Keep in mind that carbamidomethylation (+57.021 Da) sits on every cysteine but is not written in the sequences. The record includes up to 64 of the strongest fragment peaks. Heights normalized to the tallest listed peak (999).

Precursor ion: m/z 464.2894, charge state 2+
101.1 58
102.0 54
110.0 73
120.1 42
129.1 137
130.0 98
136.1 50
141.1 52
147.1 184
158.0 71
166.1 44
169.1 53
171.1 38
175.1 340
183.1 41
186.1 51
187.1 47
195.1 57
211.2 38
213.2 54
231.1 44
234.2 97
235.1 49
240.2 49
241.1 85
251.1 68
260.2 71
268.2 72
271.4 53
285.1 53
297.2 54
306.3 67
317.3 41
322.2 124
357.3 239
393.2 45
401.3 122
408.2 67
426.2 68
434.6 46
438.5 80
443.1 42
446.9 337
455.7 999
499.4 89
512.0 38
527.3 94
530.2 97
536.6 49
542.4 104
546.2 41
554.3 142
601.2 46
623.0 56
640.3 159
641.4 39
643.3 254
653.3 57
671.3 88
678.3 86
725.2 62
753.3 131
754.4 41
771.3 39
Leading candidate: QRIELLR
Probability: 50%
Other candidates: QRLELIR (50%)
Leucine and isoleucine cannot be told apart here.
Identified fragments for the leading candidate:
* 175.1 = y1
* 401.3 = y3
* 530.2 = y4
* 643.3 = y5
* 322.2 = y5²⁺
* 285.1 = b2
* 527.3 = b4
* 640.3 = b5
* 753.3 = b6
* 158.0 = y1-NH3
* 268.2 = b2-NH3
* 101.1 = a1
* 455.7 = precursor-H2O²⁺
* 641.4 = b5 13C
* 754.4 = b6 13C

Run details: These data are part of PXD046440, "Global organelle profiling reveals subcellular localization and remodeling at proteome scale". Organisms in this study: Homo sapiens and Human coronavirus OC43. Sample conditions: strain: HEK293; material: cells. Enzyme used for proteolysis: trypsin. Tandem mass spectra were obtained on Orbitrap Fusion Lumos by means of HCD fragmentation. Fragments were measured at unit resolution, so match them within 0.5 m/z.